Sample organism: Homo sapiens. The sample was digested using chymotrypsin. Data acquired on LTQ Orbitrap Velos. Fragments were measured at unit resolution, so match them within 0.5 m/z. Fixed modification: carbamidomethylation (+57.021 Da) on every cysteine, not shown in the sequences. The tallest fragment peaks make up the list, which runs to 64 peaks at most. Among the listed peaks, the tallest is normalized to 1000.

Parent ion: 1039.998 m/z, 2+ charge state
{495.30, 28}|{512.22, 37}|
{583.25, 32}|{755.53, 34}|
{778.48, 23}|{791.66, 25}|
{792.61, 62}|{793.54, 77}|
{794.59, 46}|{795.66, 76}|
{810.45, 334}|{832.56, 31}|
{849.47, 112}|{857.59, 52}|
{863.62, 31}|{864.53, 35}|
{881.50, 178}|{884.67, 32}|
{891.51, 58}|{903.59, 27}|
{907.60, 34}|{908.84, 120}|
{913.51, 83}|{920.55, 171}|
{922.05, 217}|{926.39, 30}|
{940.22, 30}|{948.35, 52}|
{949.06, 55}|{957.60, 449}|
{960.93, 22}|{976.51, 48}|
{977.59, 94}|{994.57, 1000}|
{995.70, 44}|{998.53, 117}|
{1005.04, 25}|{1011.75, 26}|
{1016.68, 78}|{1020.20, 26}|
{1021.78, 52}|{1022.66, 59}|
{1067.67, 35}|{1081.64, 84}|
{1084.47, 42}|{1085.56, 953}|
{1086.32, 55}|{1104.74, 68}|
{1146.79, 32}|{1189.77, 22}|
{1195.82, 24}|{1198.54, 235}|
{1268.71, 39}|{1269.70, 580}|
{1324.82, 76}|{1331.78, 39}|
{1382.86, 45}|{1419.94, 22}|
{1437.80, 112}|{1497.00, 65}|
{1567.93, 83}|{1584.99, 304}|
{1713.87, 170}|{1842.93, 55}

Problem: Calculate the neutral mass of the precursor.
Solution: 2077.981 Da [(m/z − 1.00728) × 2].

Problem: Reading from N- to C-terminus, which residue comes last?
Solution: F, that is, phenylalanine.

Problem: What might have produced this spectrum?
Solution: DAPDIANIAISNELFEEAF (secure, 99%)

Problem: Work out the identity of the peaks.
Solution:
- y_4, 495.30
- y_6, 755.53
- y_8, 998.53
- y_9, 1085.56
- y_10, 1198.54
- y_11, 1269.70
- y_12, 1382.86
- y_14, 1567.93
- b_5, 512.22
- b_6, 583.25
- b_8, 810.45
- b_9, 881.50
- b_10, 994.57
- b_11, 1081.64
- b_12, 1195.82
- b_13, 1324.82
- b_14, 1437.80
- b_15, 1584.99
- b_16, 1713.87
- b_17, 1842.93
- y_9-H2O, 1067.67
- b_8-H2O, 792.61
- b_8-NH3, 793.54
- b_9-H2O, 863.62
- b_9-NH3, 864.53
- b_10-H2O, 976.51
- b_10-NH3, 977.59
- b_14-H2O, 1419.94
- b_8-NH3 isotope, 794.59
- b_10 isotope, 995.70

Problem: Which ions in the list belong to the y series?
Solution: y4, y6, y8, y9, y10, y11, y12 and y14.

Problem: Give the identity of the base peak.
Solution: The ion at m/z 994.57 is b_10, corresponding to the first 10 residues (DAPDIANIAI), charge 1+.